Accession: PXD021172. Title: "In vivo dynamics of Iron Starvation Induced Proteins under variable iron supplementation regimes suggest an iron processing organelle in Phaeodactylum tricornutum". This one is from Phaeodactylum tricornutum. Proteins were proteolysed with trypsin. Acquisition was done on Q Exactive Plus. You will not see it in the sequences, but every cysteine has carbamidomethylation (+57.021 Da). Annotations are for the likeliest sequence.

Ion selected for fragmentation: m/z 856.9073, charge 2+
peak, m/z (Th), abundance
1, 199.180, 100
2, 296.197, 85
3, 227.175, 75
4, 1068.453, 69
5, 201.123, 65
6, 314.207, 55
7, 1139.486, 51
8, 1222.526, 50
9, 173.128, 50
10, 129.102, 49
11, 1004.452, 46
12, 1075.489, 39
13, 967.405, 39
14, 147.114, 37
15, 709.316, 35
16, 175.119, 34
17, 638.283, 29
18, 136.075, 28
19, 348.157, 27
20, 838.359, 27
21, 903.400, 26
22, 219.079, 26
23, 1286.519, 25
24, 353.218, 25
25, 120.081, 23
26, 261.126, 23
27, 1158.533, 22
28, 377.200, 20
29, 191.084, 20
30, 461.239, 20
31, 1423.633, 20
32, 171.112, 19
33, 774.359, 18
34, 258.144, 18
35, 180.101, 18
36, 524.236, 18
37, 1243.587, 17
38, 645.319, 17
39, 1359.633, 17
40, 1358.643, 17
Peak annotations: y1 +K = 147.114; y3 +TE = 377.200; y4 +M(+15.99) = 524.236; y5 +N = 638.283; y6 +A = 709.316; y7 +E = 838.359; y8 +E = 967.405; y9 +T = 1068.453; y10 +A = 1139.486; y11 +M(+15.99) = 1286.519; b2 +LL = 227.175; b3 +S = 314.207; y1-H2O = 129.102; y2-H2O = 258.144; y6-CH4SO = 645.319; y7-CH4SO = 774.359; y8-CH4SO = 903.400; y9-CH4SO = 1004.452; y10-CH4SO = 1075.489; y11-CH4SO = 1222.526; b3-H2O = 296.197; a2 = 199.180; int(LS-CO) = 173.128; int(M(+15.99)A-CO) = 191.084; int(LS) = 201.123; int(M(+15.99)A) = 219.079; int(LM(+15.99)) = 261.126; int(SLM(+15.99)) = 348.157; int(LSLM(+15.99)) = 461.239
Leading candidate: LLSLM(+15.99)ATEEANM(+15.99)TEK
Probability: 0.99
Mods: oxidation on M5 and oxidation on M12 | Precursor error: -0.5 ppm | Share of listed intensity explained: 83% | Bonds covered: 12 of 14 | Organism: Phaeodactylum tricornutum